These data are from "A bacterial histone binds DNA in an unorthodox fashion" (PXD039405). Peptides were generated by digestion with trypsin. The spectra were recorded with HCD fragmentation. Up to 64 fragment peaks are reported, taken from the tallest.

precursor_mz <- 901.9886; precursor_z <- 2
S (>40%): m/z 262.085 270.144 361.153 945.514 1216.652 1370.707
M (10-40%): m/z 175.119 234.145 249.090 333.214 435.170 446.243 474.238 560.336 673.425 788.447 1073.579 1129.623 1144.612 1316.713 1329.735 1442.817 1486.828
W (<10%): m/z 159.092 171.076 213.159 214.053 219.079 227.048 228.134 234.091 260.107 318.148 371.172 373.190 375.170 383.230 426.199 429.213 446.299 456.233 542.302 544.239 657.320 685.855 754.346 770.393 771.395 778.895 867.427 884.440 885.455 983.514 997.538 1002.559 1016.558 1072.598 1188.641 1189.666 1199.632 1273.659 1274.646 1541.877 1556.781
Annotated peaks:
234.145: y2
333.214: y3
446.299: y4
560.336: y5
673.425: y6
788.447: y7
1072.598: y10
1129.623: y11
1216.652: y12
1329.735: y13
1442.817: y14
1541.877: y15
262.085: b2
361.153: b3
474.238: b4
1199.632: y12-17
770.393: b8-18
234.091: a2
446.243: a4
213.159: int VI
228.134: int NI
260.107: int C(cam)V
373.190: int C(cam)VI
ID: TC(cam)VIISGGNIDLNIVSK
Probability correct: 0.99
Mods: carbamidomethylation on C2; Molecular formula: C77H135N21O26S; Mass error: +1.0 ppm; Matched intensity: 49%; Bonds covered: 12 of 16; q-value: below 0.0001; From protein: Threonine ammonia-lyase (B9G79_13350, A0A1Z3NAI7); Location: 298-314; Measured neutral mass: 1801.963 Da